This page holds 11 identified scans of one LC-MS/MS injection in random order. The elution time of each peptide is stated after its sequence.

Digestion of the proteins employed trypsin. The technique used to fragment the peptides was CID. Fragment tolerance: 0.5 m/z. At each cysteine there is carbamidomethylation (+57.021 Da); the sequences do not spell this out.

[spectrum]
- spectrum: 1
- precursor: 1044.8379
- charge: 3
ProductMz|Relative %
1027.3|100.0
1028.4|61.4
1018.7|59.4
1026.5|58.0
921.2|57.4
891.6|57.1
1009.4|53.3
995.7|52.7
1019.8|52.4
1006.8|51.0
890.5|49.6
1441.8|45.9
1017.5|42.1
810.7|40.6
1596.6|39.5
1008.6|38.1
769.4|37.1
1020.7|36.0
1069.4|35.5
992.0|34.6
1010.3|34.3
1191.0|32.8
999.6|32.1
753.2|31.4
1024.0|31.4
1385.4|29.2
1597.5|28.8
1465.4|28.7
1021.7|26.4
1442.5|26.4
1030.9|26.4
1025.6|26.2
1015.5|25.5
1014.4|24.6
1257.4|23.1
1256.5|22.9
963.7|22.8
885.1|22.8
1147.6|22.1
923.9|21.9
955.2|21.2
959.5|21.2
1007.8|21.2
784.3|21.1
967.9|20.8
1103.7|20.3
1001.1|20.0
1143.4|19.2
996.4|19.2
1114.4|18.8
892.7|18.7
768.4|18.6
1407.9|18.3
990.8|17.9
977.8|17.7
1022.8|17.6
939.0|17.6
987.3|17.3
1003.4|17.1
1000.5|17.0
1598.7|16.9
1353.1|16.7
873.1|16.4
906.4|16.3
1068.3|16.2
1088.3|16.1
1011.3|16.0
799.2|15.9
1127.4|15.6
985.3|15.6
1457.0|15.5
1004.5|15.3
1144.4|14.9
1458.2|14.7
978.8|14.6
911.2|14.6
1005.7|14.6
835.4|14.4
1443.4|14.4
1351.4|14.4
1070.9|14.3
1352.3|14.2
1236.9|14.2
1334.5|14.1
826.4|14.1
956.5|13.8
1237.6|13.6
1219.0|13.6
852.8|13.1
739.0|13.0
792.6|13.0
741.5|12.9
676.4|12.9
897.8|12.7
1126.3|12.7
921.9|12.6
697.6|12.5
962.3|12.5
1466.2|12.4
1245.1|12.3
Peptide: IHNCEVHQGEFGKPGSVIFWNYTLDGK
Conf.: 99%
Explained peaks: b11(2+) at 676.4; b6 at 753.2; y14(2+) at 799.2; y7 at 810.7; b7 at 890.5; y16(2+) at 891.6; b17(2+) or b24(3+) at 939.0; b18(2+) at 995.7; b8 at 1018.7; b19(2+) at 1069.4; y21(2+) at 1191.0; b24(2+) at 1407.9; y25(2+) at 1441.8; b25(2+) at 1465.4
Recorded at 56.8 min

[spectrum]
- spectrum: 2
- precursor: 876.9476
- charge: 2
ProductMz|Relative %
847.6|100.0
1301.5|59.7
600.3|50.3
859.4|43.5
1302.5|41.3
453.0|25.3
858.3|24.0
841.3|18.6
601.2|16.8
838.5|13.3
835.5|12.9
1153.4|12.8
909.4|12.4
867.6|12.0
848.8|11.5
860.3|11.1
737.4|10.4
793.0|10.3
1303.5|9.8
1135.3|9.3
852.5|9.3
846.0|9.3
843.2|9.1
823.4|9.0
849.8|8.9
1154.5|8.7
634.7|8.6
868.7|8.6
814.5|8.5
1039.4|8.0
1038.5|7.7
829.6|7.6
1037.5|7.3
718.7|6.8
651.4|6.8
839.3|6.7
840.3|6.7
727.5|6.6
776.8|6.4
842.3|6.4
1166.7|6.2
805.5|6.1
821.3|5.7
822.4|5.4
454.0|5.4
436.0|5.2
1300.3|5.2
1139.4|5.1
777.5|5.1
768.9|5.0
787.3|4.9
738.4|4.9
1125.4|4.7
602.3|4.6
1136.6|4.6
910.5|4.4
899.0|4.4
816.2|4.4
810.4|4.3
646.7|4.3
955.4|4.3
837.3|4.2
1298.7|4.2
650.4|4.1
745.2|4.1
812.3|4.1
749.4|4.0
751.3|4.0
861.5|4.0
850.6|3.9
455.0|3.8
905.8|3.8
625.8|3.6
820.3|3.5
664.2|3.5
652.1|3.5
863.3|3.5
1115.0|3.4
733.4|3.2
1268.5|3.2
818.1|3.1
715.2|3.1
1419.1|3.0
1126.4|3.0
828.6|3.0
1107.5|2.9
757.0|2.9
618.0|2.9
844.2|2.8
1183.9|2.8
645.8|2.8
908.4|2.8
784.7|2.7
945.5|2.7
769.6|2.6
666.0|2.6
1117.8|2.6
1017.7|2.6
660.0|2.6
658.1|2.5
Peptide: ISVGETQEATHPNTLR
Conf.: 99%
Explained peaks: y5 at 600.3; y5 13C at 601.2; b7 at 715.2; y6 at 737.4; y6 13C at 738.4; y7 at 838.5; y7 13C at 839.3; y8 at 909.4; y8 13C at 910.5; y9 at 1038.5; b11 at 1153.4; b11 13C at 1154.5
Recorded at 29.8 min

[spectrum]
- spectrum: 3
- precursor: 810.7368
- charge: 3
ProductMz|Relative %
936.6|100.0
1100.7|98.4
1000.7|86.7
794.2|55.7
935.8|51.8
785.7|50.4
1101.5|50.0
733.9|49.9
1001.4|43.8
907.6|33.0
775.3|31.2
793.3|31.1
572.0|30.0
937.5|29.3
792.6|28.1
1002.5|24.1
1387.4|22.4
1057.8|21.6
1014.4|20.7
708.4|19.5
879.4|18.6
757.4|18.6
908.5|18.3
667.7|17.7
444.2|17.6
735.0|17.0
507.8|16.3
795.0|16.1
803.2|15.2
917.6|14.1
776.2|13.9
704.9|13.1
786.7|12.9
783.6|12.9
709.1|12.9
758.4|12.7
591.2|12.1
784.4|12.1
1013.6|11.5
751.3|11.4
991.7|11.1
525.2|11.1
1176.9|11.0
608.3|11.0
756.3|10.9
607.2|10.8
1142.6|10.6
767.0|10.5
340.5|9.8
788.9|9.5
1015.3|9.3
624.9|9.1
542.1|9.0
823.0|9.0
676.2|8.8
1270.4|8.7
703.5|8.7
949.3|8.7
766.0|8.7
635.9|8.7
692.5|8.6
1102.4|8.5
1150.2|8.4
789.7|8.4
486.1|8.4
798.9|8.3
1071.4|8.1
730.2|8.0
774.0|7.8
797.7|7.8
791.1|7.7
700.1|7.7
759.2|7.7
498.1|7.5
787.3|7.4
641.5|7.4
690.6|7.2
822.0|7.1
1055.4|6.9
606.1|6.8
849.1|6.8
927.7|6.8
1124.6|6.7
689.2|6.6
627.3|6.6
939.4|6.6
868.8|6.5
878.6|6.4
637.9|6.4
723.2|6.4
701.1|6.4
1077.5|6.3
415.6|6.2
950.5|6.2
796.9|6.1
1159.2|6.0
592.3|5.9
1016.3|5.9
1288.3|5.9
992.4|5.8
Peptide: MVSIEGGEGGDQQPQIAAAATSGKK
Conf.: 99%
Explained peaks: y12(2+) or b12-18(2+) at 572.0; y6 at 591.2; y6 13C at 592.3; y13(2+) or b13-18(2+) at 635.9; y14(2+) at 700.1; b15(2+) or y15(2+) at 757.4; y16(2+) at 785.7; b8 at 803.2; y18(2+) at 879.4; y19(2+) at 907.6; y10 at 917.6; y20(2+) at 935.8; y21(2+) at 1000.7; b11-18 at 1014.4; b11-18 13C at 1015.3; y23(2+) at 1100.7; y12-18 at 1124.6; y12 or b24(2+) at 1142.6; y24(2+) at 1150.2
Recorded at 38.9 min

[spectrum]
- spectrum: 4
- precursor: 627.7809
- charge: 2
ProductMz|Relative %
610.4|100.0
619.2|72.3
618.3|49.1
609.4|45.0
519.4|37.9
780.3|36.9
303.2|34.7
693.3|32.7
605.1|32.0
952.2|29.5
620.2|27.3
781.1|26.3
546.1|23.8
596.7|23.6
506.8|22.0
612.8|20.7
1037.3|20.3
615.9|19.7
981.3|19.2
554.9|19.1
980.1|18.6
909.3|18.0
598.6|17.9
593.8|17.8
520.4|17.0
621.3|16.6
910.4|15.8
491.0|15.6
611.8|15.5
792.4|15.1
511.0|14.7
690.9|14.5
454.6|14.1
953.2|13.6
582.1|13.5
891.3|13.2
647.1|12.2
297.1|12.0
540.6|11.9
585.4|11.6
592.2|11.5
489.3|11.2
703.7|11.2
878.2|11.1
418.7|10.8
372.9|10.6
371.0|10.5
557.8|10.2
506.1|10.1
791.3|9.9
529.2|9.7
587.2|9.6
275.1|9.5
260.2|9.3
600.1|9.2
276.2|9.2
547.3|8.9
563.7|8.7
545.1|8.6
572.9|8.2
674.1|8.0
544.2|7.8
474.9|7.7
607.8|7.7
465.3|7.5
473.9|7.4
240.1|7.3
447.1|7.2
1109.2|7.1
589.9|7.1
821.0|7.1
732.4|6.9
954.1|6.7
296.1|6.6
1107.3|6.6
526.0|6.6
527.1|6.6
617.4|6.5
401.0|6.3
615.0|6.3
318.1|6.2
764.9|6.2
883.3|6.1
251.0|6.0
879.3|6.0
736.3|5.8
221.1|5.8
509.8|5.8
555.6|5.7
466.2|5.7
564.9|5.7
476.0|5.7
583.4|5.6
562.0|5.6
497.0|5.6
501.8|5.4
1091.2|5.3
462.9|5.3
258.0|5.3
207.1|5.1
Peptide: GCGAESFGADRK
Conf.: 99%
Explained peaks: b3 at 275.1; y2 at 303.2; a4 at 318.1; a5 at 447.1; b5 at 474.9; y4 at 489.3; y10(2+) at 519.4; y5-17 at 529.2; b6-18 at 544.2; y5 at 546.1; y5 13C at 547.3; b6 at 562.0; precursor-18(2+) at 618.3; y6 at 693.3; y7 at 780.3; y8-18 at 891.3; y8 at 909.3; b10 at 952.2; b10 13C at 953.2; y10 at 1037.3; b11-17 at 1091.2
Recorded at 18.4 min

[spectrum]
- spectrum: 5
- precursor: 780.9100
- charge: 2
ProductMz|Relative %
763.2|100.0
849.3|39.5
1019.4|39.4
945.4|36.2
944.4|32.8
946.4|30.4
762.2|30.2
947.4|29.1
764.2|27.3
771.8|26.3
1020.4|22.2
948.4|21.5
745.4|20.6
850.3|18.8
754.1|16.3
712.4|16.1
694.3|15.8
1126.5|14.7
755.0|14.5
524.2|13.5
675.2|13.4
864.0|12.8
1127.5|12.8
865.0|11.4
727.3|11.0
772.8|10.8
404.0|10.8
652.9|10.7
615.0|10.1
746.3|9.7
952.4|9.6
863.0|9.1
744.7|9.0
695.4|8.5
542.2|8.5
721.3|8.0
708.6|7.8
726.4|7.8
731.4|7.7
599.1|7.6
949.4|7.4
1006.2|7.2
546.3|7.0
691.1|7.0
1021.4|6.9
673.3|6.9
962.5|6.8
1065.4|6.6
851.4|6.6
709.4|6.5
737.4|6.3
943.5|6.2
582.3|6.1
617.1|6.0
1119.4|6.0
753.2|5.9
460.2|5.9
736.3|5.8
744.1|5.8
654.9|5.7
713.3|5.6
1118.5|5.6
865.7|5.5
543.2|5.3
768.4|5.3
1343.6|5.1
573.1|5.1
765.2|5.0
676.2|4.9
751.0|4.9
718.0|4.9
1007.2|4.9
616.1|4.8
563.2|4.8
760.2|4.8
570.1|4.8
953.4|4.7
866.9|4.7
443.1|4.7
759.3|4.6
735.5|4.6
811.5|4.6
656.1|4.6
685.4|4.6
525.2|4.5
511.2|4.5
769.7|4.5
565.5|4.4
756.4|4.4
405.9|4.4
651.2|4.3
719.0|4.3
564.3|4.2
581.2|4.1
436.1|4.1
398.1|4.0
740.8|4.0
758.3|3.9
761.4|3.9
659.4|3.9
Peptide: VLETVGISSEQAEAK
Conf.: 99%
Explained peaks: b4 at 443.1; b5-18 at 524.2; b5 at 542.2; y5 at 546.3; b6-18 at 581.2; b6 at 599.1; y6 at 675.2; y6 13C at 676.2; b7-18 at 694.3; b7-18 13C at 695.4; b7 at 712.4; b7 13C at 713.3; y7 at 762.2; precursor-18(2+) at 771.8; y8 at 849.3; y8 13C at 850.3; y10 at 1019.4; y10 13C at 1020.4; y11 at 1118.5; b11-17 at 1126.5; b11-17 13C at 1127.5; b13 at 1343.6
Recorded at 37.0 min

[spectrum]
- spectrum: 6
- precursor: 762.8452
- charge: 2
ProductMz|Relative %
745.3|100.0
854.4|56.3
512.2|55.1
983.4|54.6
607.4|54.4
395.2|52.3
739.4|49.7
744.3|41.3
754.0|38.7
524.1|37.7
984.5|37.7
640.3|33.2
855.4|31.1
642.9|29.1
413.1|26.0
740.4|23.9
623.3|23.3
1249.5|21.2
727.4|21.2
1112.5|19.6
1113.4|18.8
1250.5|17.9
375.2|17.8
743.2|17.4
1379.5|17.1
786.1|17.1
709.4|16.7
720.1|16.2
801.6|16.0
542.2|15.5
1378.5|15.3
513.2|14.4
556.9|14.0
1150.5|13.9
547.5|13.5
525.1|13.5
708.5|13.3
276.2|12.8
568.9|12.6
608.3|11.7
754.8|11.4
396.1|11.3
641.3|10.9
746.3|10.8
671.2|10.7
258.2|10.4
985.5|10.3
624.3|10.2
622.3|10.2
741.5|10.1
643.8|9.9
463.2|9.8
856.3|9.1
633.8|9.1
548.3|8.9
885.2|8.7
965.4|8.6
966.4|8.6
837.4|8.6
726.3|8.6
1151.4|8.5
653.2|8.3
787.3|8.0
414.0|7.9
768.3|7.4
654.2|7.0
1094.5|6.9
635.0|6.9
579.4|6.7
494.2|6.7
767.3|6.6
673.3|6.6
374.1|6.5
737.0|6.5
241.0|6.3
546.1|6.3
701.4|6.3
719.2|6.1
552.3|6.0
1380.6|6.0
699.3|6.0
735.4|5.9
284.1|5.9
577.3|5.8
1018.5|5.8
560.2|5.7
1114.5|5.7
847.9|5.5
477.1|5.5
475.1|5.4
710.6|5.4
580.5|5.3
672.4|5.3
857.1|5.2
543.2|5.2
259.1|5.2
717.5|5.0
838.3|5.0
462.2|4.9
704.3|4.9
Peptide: [-17.0265]-QEATEEDVQHVEK
Conf.: 99%
Explained peaks: b2 at 241.0; y2 at 276.2; a3 at 284.1; y3 at 375.2; b4-18 at 395.2; b4 at 413.1; b4 13C at 414.0; y4-18 at 494.2; y4 at 512.2; y4 13C at 513.2; b5-18 at 524.1; b5 at 542.2; b5 13C at 543.2; y9(2+) at 556.9; y10(2+) at 607.4; y5-17 at 623.3; y5-17 13C at 624.3; y5 at 640.3; y5 13C at 641.3; y11(2+) at 642.9; b6-18 at 653.2; b6 at 671.2; b6 13C at 672.4; y6 at 739.4; y6 13C at 740.4; precursor-18(2+) at 754.0; b7-18 at 768.3; b7 at 786.1; b7 13C at 787.3; y7-17 at 837.4; y7-17 13C at 838.3; y7 at 854.4; y7 13C at 855.4; b8 at 885.2; y8-18 at 965.4; y8 at 983.4; y8 13C at 984.5; y9-18 at 1094.5; y9 at 1112.5; b10 at 1150.5; b10 13C at 1151.4; b11 at 1249.5; b11 13C at 1250.5; b12 at 1378.5
Recorded at 28.6 min

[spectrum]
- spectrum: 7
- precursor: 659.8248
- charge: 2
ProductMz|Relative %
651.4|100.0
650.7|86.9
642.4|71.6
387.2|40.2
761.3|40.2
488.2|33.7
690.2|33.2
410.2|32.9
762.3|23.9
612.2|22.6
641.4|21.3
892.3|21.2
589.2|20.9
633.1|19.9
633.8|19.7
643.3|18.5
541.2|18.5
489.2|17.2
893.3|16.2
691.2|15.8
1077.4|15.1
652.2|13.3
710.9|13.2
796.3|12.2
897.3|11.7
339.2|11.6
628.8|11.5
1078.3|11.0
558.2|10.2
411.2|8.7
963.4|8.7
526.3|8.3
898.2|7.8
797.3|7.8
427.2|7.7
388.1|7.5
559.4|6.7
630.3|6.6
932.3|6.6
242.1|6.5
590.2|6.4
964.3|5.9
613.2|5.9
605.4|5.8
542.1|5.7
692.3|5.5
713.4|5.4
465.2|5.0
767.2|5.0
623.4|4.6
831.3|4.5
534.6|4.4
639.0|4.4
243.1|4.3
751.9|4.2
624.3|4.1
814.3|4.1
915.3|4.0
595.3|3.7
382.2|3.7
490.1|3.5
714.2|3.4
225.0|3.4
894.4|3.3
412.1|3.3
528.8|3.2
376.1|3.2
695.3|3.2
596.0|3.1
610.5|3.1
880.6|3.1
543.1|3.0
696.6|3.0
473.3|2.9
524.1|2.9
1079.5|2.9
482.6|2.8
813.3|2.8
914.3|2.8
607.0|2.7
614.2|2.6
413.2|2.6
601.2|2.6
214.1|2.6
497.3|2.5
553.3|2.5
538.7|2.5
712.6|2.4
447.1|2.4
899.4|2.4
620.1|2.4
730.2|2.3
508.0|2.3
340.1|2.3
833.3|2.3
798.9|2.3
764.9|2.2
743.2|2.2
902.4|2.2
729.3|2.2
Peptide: QLNAMATTTPDR
Conf.: 99%
Explained peaks: a2 at 214.1; b2-17 at 225.0; b2 at 242.1; b3-17 at 339.2; y3 at 387.2; y3 13C at 388.1; b4-17 at 410.2; b4-17 13C at 411.2; b4 at 427.2; y4 at 488.2; b5-17 at 541.2; b5-17 13C at 542.1; b5 at 558.2; y5 at 589.2; y5 13C at 590.2; b6-17 at 612.2; b6-17 13C at 613.2; precursor-18(2+) at 650.7; y6 at 690.2; y6 13C at 691.2; b7 at 730.2; y7 at 761.3; y7 13C at 762.3; b8-18 at 813.3; b8-17 at 814.3; b8 at 831.3; y8 at 892.3; b9 at 932.3; y9 at 963.4; y9 13C at 964.3; y10 at 1077.4; y10 13C at 1078.3
Recorded at 28.5 min

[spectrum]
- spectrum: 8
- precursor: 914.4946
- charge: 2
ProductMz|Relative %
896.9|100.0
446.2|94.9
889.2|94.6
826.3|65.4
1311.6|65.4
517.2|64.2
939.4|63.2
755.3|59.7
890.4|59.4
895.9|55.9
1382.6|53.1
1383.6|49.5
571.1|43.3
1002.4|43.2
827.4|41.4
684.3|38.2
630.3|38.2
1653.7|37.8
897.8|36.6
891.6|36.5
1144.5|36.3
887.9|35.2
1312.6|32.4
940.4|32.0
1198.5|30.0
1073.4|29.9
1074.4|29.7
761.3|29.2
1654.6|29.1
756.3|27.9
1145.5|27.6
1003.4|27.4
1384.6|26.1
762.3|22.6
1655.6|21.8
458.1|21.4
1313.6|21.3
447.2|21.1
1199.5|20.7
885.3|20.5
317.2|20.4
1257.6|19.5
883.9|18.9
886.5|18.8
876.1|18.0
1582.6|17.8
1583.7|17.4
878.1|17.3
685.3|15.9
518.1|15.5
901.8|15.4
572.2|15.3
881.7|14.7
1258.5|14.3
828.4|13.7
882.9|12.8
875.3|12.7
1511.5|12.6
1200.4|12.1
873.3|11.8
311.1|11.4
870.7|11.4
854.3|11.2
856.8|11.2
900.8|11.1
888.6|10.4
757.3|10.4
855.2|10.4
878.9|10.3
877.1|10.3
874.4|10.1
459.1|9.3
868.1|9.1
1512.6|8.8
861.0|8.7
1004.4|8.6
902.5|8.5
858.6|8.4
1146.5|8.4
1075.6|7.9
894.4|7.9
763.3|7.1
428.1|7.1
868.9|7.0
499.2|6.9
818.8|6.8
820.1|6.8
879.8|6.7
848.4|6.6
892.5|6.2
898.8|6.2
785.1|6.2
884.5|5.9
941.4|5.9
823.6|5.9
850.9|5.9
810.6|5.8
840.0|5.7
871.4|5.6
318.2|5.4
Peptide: [-17.0265]-QAQFLLAAIQMIAEAAR
Conf.: 99%
Explained peaks: b3 at 311.1; y3 at 317.2; y4-18 at 428.1; y4 at 446.2; y4 13C at 447.2; b4 at 458.1; y5-18 at 499.2; y5 at 517.2; y5 13C at 518.1; b5 at 571.1; b5 13C at 572.2; y6 at 630.3; b6 at 684.3; b6 13C at 685.3; b7 at 755.3; b7 13C at 756.3; y7 at 761.3; y15(2+) at 823.6; b8 at 826.3; b8 13C at 827.4; y8-18 at 871.4; y8 at 889.2; b9 at 939.4; b9 13C at 940.4; y9 at 1002.4; y9 13C at 1003.4; y10 at 1073.4; y11 at 1144.5; y11 13C at 1145.5; b11 at 1198.5; b11 13C at 1199.5; y12 at 1257.6; y12 13C at 1258.5; b12 at 1311.6; b12 13C at 1312.6; b13 at 1382.6; b13 13C at 1383.6; b15 at 1582.6; b15 13C at 1583.7; b16 at 1653.7; b16 13C at 1654.6
Recorded at 125.5 min

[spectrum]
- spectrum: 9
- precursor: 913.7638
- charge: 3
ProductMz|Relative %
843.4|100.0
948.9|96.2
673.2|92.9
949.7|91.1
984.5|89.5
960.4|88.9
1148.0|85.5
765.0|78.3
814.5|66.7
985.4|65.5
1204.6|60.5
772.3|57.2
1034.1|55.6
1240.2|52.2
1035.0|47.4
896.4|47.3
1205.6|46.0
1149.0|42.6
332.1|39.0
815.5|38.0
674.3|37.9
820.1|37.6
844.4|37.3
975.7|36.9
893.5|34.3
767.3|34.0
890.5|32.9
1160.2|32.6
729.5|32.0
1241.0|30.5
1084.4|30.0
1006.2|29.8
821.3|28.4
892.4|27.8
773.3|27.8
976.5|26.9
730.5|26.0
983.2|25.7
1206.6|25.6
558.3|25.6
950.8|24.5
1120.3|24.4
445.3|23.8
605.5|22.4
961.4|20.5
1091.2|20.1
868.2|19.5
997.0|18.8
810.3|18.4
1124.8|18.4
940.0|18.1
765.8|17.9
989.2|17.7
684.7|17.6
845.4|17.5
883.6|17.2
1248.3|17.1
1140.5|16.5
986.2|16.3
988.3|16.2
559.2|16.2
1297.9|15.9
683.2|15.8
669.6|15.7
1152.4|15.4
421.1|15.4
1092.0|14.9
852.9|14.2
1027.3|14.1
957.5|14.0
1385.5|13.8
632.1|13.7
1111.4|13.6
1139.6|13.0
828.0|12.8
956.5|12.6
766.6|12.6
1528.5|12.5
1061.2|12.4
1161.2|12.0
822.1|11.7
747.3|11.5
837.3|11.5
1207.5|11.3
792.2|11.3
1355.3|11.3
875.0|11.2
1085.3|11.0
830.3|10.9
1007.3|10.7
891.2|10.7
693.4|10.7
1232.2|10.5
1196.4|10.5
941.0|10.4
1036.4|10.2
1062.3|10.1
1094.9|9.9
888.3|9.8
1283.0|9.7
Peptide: TAACGGTQCVNSFGDEQLAVDLLANK
Conf.: 99%
Explained peaks: y3 at 332.1; y4 at 445.3; y5 at 558.3; y6 at 673.2; y6 13C at 674.3; y13(2+) at 693.4; b8 at 747.3; y14(2+) at 767.3; y7 at 772.3; y7 13C at 773.3; y15(2+) at 810.3; y8 at 843.4; y8 13C at 844.4; b17(2+) at 892.4; b18-18(2+) at 940.0; b18(2+) at 948.9; y9 at 956.5; b19(2+) at 984.5; b10-17 at 989.2; y18(2+) at 997.0; b10 at 1006.2; b10 13C at 1007.3; b20(2+) at 1034.1; y19(2+) at 1061.2; y10 at 1084.4; y10 13C at 1085.3; y20(2+) at 1111.4; b11 at 1120.3; b22(2+) at 1148.0; b23(2+) at 1204.6; b24(2+) at 1240.2; y13 at 1385.5
Recorded at 71.6 min

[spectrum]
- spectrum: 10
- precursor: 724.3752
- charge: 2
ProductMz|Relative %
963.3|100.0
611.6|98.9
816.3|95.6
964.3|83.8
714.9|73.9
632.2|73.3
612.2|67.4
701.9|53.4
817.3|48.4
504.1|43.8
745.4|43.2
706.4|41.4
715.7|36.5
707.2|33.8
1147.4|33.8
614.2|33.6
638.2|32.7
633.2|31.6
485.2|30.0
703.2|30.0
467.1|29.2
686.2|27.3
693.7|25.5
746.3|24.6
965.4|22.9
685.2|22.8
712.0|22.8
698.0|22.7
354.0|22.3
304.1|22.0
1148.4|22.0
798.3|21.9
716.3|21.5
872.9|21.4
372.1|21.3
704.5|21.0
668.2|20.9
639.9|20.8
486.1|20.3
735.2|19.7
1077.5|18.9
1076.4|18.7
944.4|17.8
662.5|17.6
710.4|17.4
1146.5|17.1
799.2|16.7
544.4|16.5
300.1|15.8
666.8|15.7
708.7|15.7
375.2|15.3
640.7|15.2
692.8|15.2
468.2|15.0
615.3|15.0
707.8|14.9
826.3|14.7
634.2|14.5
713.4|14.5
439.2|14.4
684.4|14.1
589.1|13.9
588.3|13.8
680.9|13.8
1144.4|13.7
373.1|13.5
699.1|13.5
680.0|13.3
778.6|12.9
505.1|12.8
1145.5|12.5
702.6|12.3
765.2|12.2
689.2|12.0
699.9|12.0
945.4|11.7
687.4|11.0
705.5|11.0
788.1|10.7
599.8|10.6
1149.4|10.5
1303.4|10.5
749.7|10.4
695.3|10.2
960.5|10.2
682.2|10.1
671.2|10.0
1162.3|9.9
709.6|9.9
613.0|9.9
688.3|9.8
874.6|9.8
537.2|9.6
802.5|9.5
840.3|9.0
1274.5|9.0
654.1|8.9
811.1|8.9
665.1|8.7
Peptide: EELIFALQEAER
Conf.: 99%
Explained peaks: y2 at 304.1; b3-18 at 354.0; b3 at 372.1; y3 at 375.2; b4-18 at 467.1; b4 at 485.2; y4 at 504.1; y4 13C at 505.1; b5-18 at 614.2; b5-18 13C at 615.3; y5 or b5 at 632.2; b6 at 703.2; precursor-18(2+) at 714.9; y6 at 745.4; y6 13C at 746.3; y7 at 816.3; y7 13C at 817.3; b8 at 944.4; y8 at 963.3; y9 at 1076.4; b10 at 1144.4; b10 13C at 1145.5
Recorded at 64.6 min

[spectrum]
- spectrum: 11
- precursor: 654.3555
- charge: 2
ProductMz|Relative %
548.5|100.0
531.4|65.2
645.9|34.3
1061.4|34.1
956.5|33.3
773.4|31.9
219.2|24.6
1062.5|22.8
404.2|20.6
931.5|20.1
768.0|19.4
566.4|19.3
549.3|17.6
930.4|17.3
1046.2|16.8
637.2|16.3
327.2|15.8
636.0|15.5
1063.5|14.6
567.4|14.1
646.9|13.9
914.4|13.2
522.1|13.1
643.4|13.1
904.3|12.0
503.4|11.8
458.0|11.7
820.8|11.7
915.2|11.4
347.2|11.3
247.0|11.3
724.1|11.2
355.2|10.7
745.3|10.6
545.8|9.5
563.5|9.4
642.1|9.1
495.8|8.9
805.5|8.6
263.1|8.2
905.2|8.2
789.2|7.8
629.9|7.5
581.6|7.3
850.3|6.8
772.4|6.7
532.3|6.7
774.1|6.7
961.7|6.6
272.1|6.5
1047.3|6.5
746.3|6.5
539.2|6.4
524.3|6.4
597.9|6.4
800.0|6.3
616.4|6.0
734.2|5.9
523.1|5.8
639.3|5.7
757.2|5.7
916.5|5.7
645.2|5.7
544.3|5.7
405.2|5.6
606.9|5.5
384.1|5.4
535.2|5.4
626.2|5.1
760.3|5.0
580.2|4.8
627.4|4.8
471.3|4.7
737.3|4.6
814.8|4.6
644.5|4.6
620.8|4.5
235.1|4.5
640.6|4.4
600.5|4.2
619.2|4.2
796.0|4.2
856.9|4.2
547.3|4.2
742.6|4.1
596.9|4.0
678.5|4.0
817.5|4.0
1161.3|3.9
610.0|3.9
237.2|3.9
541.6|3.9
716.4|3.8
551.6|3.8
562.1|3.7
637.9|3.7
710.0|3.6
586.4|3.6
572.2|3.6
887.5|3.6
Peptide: FVMGQELVGTVK
Conf.: 99%
Explained peaks: a2 at 219.2; b2 at 247.0; y3 at 347.2; y4 at 404.2; y4 13C at 405.2; y5 at 503.4; y10(2+) at 531.4; a5 at 535.2; y7 at 745.3; y7 13C at 746.3; b8 at 904.3; b8 13C at 905.2; y9 at 930.4; y10 at 1061.4; b10 at 1062.5; b10 13C at 1063.5
Recorded at 52.6 min